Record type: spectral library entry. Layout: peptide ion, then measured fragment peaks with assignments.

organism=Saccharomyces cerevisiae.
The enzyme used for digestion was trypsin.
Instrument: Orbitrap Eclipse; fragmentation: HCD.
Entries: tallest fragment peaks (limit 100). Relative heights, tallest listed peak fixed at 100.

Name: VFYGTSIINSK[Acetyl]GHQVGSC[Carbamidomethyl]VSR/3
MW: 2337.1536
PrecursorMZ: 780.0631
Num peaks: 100
174.161 62
175.120 37 y(1)
181.562 54
181.572 23
185.166 13
187.145 23
188.140 11
207.113 24
215.140 20
219.150 100 a(2)
221.094 11 internal YG
228.136 27 internal IN
235.109 17
242.151 12
242.187 28
247.145 70 b(2)
270.182 23
272.173 11
283.145 24 internal FY-CO
304.130 15
308.173 31
311.140 14 internal FY
316.115 11
341.183 15
341.220 16 internal IIN
387.152 17
398.240 18
440.287 10
457.221 24
458.189 11
469.280 10
492.559 11
504.248 13
508.289 11
548.927 11
594.276 10
619.644 11
629.311 14
631.274 11
645.293 13
652.330 18
665.305 72 y(6)
672.331 29 y(12)++
673.288 17
679.359 13
688.803 15
689.301 16
695.861 18
707.310 13
708.393 20
729.350 65 y(13)++
731.407 10
737.331 53
737.832 53
742.399 11
750.383 11 b(7)-H2O
764.372 45 y(7)
777.382 16 y(14)-NH3++
785.893 72 y(14)++
806.385 10
818.473 12
822.378 15
822.883 21
827.398 13
842.435 41 y(15)++
855.452 19
856.443 18
869.488 14
871.441 14
871.917 30
885.950 54 y(16)++
892.431 34 y(8)
928.460 46
936.475 33 y(17)++
940.524 27
947.480 10
955.981 19 y(18)-H2O++
956.477 38 y(18)-NH3++
964.986 75 y(18)++
977.990 21
978.492 32 b(9)-NH3
1012.510 20
1019.492 13
1027.527 19
1029.495 33 y(9)
1037.517 18 y(19)-H2O++
1038.010 29 y(19)-NH3++
1046.518 68 y(19)++
1057.539 12
1086.513 73 y(10)
1103.578 28
1120.554 22
1140.566 21
1175.609 11
1253.655 54
1256.615 20 y(11)
1343.652 27 y(12)
1457.699 50 y(13)
1473.656 23
1570.781 22 y(14)
Conf.: 0.99